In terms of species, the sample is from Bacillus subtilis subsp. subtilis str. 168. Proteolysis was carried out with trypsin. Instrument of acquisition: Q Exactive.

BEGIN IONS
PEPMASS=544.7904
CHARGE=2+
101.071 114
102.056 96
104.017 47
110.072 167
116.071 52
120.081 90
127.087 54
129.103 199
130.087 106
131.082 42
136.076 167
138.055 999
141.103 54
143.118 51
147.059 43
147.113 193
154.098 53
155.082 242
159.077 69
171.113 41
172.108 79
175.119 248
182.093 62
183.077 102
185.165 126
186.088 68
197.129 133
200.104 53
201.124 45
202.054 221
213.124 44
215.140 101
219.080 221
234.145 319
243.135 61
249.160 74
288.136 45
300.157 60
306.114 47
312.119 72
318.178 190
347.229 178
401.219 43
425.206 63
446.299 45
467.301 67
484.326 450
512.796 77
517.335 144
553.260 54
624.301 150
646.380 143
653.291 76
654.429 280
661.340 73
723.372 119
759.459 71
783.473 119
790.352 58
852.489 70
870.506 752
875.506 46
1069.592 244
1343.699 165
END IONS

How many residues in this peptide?
The peptide has 10 residues.

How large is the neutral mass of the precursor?
Applying (m/z − 1.00728) × 2 yields 1087.566 Da.

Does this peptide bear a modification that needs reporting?
Yes, report oxidation on M2.

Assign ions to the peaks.
175.119 (y_1 +R), 484.326 (y_4 +PVI), 654.429 (y_6 +GI), 783.473 (y_7 +E), 870.506 (y_8 +S), 219.080 (b_2 +AM[Oxidation]), 306.114 (b_3 +S), 467.301 (y_4-NH3), 852.489 (y_8-H2O), 155.082 (b_2-CH4SO), 512.796 (precursor-CH4SO(2+)), 300.157 (int. EGI), 102.056 (E immonium)

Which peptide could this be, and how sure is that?
1. AM[Oxidation]SEGIPVIR (prob. 99%)

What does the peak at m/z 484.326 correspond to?
The annotation at m/z 484.326 is y_4, which stands for the last 4 residues (PVIR), charge 1+.

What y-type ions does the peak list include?
y1, y4, y6, y7 and y8.

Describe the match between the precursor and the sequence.
We calculate m/z 544.7921, so the error is -3.1 ppm.

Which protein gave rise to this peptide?
UDP-N-acetylmuramate--L-alanine ligase (murC, P40778), residues 80 to 89.